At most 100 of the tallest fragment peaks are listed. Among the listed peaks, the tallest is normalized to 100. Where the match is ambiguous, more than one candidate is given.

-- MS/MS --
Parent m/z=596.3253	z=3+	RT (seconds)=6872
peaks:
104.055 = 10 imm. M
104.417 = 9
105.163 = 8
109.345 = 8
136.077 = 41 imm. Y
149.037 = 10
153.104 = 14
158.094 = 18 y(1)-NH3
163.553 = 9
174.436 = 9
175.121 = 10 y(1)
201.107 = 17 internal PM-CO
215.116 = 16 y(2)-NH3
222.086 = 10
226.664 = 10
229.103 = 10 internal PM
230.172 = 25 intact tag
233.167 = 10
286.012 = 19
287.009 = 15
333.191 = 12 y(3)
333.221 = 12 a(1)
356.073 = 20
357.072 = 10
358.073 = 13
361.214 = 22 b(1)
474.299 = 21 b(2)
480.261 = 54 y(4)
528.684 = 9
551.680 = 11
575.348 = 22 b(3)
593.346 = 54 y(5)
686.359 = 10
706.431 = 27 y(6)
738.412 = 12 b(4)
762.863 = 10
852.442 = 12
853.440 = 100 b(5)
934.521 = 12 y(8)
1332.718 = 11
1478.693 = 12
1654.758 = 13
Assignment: (+229.16)-MLTYDPMLLFTGR
Conf.: near certain
PTMs: a TMT 6/10/11-plex tag on the N-terminus | Chemical formula: C79[13C]4H132N17[15N]O21S2 | Theoretical neutral mass: 1785.9360 Da | Intensity explained: 66% | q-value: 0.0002 | Protein match: All-trans-retinol dehydrogenase [NAD(+)] ADH7 (Adh7, Q64437) | Location: 300-312

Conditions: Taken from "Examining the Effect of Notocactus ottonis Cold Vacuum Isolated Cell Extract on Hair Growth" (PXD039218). Skin proteins extracted, FASP trypsin digestion, TMT 10-plex labelling, basic pH reversed-phase stage-tip fractionation into 12 fractions, LC-MS/MS on Q Exactive. Sample conditions: organism: Mus musculus; material: skin; treatment: vehicle (propylene glycol, ethanol, water); time: 1 week; fraction: 4. Digested with trypsin. Measured on Q Exactive (HCD).